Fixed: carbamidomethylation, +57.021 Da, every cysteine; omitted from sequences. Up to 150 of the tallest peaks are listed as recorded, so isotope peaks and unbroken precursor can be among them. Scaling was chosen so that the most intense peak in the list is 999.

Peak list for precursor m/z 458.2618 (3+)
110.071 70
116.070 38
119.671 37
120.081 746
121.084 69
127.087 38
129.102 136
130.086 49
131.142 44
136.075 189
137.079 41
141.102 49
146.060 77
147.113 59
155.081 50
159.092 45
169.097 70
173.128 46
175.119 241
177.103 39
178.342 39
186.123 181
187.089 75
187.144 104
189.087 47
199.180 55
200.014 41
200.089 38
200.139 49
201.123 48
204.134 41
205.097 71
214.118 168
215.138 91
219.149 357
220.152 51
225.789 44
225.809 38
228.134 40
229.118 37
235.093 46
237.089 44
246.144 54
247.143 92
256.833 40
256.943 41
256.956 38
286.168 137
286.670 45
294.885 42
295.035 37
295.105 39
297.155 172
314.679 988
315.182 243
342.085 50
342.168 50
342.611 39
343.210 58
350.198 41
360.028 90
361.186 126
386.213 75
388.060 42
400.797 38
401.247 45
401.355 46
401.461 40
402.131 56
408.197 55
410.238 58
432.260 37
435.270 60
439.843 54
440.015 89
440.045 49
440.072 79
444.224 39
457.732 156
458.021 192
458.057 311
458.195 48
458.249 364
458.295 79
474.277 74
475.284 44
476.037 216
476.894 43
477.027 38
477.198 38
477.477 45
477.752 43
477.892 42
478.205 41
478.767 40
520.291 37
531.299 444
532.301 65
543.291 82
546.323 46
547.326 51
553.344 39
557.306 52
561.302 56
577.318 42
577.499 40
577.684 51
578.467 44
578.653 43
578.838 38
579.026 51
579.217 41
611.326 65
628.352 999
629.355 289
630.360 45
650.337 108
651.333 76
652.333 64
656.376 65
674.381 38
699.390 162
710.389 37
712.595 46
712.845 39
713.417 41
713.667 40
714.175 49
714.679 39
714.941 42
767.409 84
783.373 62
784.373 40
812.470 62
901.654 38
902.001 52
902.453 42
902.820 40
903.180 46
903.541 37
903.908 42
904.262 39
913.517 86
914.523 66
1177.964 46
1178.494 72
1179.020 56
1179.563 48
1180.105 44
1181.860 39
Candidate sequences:
#1 FVNVTLAPGGK(+114.04)R (prob. 99%)
Modifications: a diglycine remnant of ubiquitin on K11
Theoretical neutral mass: 1371.7623 Da
Precursor error: +0.9 ppm
Intensity explained: 48%
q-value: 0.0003
Source protein: 40S ribosomal protein S30 (A0A0F7SP60)
Location: 44-55
Annotation: 175.119 (y1), 474.277 (y3), 531.299 (y4), 628.352 (y5), 314.679 (y5(2+)), 699.390 (y6), 350.198 (y6(2+)), 812.470 (y7), 913.517 (y8), 247.143 (b2), 361.186 (b3), 561.302 (b5), 674.381 (b6), 611.326 (y5-17), 543.291 (b5-18), 656.376 (b6-18), 219.149 (a2), 127.087 (PG-28 internal), 141.102 (AP-28 internal), 155.081 (PG internal), 169.097 (AP internal), 173.128 (VT-28 internal), 186.123 (VN-28 internal), 187.144 (TL-28 internal), 201.123 (VT internal), 214.118 (VN internal), 215.138 (TL internal), 120.081 (imm F), 121.084 (imm F 13C), 220.152 (a2 13C), 315.182 (y5(2+) 13C), 475.284 (y3 13C), 532.301 (y4 13C), 629.355 (y5 13C), 630.360 (y5 13C2), 914.523 (y8 13C)

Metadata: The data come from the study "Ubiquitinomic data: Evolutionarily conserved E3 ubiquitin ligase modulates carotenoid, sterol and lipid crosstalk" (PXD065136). Source organism: Phaffia rhodozyma. The sample: strain: CBS 6938; material: cells; time: 12 h culture; extract: K-ε-GG ubiquitin remnant peptide enrichment. Enzyme used for proteolysis: trypsin. Acquisition details: instrument Q Exactive HF-X, fragmentation HCD.